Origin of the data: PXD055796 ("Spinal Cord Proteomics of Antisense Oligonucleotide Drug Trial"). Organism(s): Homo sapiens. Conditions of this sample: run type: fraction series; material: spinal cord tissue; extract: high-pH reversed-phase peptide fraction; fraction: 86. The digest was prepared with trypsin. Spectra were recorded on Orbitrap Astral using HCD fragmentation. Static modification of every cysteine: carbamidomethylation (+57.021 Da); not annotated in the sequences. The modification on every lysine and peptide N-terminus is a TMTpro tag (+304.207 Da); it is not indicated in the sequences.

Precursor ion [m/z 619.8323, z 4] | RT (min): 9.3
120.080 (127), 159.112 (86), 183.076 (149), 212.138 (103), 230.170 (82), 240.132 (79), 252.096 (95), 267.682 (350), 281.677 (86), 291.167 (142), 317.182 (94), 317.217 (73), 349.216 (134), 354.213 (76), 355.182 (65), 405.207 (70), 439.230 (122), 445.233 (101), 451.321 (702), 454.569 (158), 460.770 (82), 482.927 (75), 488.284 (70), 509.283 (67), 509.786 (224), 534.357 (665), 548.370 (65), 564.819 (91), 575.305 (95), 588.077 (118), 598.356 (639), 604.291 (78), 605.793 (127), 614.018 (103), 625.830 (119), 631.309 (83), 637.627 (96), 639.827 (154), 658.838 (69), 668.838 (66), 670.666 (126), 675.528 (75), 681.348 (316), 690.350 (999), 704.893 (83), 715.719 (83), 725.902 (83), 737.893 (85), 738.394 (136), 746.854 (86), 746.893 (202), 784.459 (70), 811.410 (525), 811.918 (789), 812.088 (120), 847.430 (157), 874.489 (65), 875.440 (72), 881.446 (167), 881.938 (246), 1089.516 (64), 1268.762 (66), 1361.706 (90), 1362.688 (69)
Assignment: TIRPMDMETIEASVM(+15.99)K, probability 0.99
PTMs: oxidation on M15 | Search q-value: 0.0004 | Protein: Pyruvate dehydrogenase E1 component subunit beta, mitochondrial (PDHB, P11177) | Location: 270-285 | Species: Homo sapiens
Peak identities:
y2-NH3^2: 291.167
y3-CH4SO^2: 317.217
y3^2: 349.216
y1: 451.321
b6^2: 509.786
y2-CH4SO: 534.357
b7^2: 575.305
y2: 598.356
b8-NH3^2: 631.309
b8^2: 639.827
b9-H2O^2: 681.348
b9^2: 690.350
b10-H2O^2: 737.893
b10-H2O^2 isotope: 738.394
b10^2: 746.893
y4: 784.459
b11^2: 811.410
b11^2 isotope: 811.918
b13-H2O^2: 881.446
b13-NH3^2: 881.938
b9-NH3: 1362.688